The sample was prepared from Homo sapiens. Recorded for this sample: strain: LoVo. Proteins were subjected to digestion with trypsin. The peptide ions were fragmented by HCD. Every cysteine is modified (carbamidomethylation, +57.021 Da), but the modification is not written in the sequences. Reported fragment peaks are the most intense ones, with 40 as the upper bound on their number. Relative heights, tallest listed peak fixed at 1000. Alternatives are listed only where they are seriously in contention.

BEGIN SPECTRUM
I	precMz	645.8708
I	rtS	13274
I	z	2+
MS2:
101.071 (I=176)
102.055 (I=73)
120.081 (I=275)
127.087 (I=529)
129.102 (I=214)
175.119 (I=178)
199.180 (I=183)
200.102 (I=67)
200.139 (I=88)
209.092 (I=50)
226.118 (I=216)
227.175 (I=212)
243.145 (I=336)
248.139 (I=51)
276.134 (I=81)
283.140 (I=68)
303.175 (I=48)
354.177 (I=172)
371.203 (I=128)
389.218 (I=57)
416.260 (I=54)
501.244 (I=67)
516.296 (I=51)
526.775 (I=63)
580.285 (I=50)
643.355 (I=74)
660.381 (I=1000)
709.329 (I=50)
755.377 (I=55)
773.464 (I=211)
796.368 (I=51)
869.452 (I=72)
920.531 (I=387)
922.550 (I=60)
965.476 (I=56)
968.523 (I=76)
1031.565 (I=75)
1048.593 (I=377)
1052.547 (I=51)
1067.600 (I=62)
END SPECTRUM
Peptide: (carb)-AKQFLPFLQR (high, 99%)
Modifications: carbamylation on the N-terminus; Calculated mass: 1289.7244 Da; Precursor error: +2.0 ppm; Share of listed intensity explained: 65%; Bonds covered: 7 of 9; Protein: Staphylococcal nuclease domain-containing protein 1 (SND1, Q7KZF4); Stretches of unproven order: A1-K2, P6-F7
Peak identities: y5 (660.381), y7 (920.531), y8 (1048.593), b2 (243.145), immonium F (120.081), b2-NH3 (226.118), y6 (773.464), y1 (175.119), immonium Q (101.071), b3-NH3 (354.177), b3 (371.203), QF internal (276.134), y8-NH3 (1031.565), y5-NH3 (643.355), b4-NH3 (501.244), QFL internal (389.218), y3 (416.260), QF-CO internal (248.139), y2 (303.175)